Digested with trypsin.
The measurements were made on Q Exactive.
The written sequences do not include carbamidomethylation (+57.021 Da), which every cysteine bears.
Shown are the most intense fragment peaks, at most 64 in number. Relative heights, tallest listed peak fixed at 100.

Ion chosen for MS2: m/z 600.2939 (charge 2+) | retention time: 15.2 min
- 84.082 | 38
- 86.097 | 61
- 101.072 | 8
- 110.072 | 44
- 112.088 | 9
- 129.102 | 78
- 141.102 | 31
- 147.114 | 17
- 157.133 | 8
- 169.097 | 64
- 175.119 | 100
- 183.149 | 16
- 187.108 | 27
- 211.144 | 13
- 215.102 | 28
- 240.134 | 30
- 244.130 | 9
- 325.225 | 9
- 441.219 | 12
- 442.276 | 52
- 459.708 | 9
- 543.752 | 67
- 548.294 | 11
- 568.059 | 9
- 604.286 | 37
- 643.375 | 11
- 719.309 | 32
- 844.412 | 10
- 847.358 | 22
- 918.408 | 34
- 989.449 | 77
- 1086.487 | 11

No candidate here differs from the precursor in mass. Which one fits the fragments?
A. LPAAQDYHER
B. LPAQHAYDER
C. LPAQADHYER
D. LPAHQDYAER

Option A. Compare the matched b and y ions: 11 for A, 7 for B, 9 for C and 7 for D.

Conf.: high, 99%
Matched peaks: 86.097 immonium L/I, 101.072 immonium Q, 110.072 immonium H, 112.088 immonium R-NH3, 141.102 int. PA-CO, 169.097 int. PA, 175.119 y1, 183.149 a2, 211.144 b2, 240.134 int. PAA, 441.219 y3, 459.708 y7++, 543.752 y9++, 604.286 y4, 719.309 y5, 847.358 y6, 918.408 y7, 989.449 y8, 1086.487 y9